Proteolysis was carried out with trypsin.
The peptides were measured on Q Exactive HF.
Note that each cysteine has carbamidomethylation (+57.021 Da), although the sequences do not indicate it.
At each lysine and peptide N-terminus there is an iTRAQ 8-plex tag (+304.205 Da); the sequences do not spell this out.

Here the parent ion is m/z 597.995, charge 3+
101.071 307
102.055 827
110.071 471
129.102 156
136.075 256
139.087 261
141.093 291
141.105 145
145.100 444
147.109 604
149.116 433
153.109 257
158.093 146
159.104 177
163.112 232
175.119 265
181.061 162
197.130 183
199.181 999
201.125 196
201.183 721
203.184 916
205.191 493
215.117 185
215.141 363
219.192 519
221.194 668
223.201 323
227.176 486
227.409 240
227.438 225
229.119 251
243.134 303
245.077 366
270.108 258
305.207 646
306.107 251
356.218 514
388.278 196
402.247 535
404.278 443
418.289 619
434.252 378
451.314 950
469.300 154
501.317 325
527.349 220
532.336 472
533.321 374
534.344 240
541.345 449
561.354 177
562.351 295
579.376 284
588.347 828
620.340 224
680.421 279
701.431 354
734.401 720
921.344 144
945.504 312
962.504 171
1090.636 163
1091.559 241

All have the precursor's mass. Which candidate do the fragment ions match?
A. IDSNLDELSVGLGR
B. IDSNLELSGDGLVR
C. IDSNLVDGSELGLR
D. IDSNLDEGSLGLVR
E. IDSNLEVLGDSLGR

A
Per candidate, the matched b and y ions number 10 for A, 5 for B, 5 for C, 8 for D and 5 for E.

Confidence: 99%
Peak annotations: 588.347 = y6+; 102.055 = E immonium; 734.401 = b4+; 402.247 = y4+; 533.321 = b2+; 701.431 = y7+; 501.317 = y5+; 945.504 = y9+; 175.119 = y1+; 1091.559 = b7+; 215.117 = y2-NH3+; 962.504 = b6+; 158.093 = y1-NH3+